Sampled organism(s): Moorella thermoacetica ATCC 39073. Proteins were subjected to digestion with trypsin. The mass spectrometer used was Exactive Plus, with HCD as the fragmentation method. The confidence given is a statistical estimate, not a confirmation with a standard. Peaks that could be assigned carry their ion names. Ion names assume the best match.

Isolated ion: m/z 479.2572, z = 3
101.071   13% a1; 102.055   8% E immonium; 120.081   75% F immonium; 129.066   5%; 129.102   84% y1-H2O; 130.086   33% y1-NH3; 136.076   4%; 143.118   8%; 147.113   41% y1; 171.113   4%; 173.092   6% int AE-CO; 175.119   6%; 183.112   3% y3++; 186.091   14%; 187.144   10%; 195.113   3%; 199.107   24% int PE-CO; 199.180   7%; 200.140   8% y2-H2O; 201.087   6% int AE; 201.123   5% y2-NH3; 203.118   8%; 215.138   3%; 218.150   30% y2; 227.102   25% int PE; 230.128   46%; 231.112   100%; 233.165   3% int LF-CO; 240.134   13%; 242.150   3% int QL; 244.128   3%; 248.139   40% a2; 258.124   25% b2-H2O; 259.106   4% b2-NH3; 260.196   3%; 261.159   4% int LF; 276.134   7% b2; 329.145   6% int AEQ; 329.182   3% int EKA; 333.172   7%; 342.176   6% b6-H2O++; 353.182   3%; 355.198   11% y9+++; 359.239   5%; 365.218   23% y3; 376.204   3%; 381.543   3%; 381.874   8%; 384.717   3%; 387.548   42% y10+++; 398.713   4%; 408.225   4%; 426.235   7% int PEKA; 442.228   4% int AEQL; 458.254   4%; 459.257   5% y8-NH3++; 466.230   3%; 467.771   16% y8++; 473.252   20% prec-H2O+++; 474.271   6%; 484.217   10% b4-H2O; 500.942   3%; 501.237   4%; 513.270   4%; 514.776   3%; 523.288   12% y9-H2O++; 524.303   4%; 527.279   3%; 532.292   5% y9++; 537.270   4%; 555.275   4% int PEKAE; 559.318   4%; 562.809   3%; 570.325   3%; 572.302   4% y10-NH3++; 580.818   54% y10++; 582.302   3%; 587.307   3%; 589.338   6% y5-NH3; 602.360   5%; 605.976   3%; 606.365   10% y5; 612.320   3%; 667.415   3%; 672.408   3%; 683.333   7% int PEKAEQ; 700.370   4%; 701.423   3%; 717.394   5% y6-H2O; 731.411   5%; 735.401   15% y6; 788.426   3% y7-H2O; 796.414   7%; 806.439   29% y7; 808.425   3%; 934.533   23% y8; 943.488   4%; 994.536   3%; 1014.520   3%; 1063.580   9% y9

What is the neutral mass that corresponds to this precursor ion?
1434.750 Da, i.e. (m/z − 1.00728) × 3.

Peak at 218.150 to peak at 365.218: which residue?
Observed difference: 147.068. Matching residue: phenylalanine (F). Residue mass: 147.068.

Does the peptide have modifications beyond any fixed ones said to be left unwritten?
Modifications to report: none.

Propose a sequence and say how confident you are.
QFPEKAEQLFAK (99%)